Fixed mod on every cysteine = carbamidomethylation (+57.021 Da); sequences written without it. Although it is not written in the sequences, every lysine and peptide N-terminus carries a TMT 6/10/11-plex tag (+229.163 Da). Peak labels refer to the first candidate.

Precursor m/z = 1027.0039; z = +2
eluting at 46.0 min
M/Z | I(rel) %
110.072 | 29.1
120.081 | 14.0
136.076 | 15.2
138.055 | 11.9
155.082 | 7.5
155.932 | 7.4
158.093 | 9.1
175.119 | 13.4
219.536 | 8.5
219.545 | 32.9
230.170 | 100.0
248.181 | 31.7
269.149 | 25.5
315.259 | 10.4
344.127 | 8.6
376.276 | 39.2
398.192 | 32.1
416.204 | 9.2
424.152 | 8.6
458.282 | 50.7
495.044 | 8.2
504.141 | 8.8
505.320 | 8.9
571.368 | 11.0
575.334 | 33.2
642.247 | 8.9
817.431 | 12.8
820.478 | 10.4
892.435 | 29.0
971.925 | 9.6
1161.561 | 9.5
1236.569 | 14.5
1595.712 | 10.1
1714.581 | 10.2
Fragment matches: y1 +R = 175.119, y5 = 575.334, y8 +AMD = 892.435, y12 = 1236.569, y15 +LMD = 1595.712, b2 +LD = 458.282, b3 +L = 571.368, b5 +MD = 817.431, b9 = 1161.561, y1-NH3 = 158.093, a1 = 315.259, tag ion = 230.170
Peptide: LDLMDAGTDAMDVLMGR
How sure: 90%
PTMs: only the fixed ones
Formula: C82[13C]4H146N21[15N]O29S3
Calculated monoisotopic mass: 2051.9893 Da
Precursor error: +1.9 ppm
Matched intensity: 47%
Protein match: Dynamin-1-like protein (DNM1L, O00429)
Order not shown by the fragments: L1-D2, M4-D5, A6-D9, A10-D12, V13-G16

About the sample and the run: This sample is of Homo sapiens origin. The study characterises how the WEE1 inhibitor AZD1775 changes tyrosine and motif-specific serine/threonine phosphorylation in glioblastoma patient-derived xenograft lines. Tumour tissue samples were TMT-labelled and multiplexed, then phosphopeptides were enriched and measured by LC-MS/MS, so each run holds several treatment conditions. Digestion enzyme: trypsin. Note that fragmentation was by HCD.